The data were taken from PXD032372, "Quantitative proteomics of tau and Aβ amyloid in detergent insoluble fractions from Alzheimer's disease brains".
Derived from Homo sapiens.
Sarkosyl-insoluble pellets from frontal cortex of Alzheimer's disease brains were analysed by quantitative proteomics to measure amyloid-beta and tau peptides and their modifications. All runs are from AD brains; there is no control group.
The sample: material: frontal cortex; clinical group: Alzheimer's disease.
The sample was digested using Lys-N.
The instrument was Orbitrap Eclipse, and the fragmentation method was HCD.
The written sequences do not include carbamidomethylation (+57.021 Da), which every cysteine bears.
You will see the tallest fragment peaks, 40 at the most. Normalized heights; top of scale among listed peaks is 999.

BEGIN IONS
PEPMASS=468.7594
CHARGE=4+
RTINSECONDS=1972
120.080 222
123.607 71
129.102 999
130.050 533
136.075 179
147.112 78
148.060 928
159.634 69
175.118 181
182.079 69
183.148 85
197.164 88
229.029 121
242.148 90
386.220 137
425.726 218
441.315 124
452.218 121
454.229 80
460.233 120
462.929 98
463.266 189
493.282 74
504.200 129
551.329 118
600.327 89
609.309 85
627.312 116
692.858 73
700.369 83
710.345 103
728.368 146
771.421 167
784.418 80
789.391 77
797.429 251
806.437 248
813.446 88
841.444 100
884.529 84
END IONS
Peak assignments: 148.060 y1, 130.050 y1-H2O, 797.429 b15-H2O²⁺, 806.437 b15²⁺, 771.421 b7, 386.220 b7²⁺, 884.529 b8, 493.282 b9²⁺, 692.858 y13-NH3²⁺
Rank 1: KVKDATQITQGPRSTIE
Reliability: 90%
Modifications: none
Elemental formula: C79H138N24O28
Backbone bonds with an ion: 5 of 16
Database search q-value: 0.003
Protein: Neural cell adhesion molecule L1 (L1CAM, P32004)
Position in protein: 513-529
Protein's organism: Homo sapiens
Residues whose order the peaks leave open: K1-Q7, Q10-T15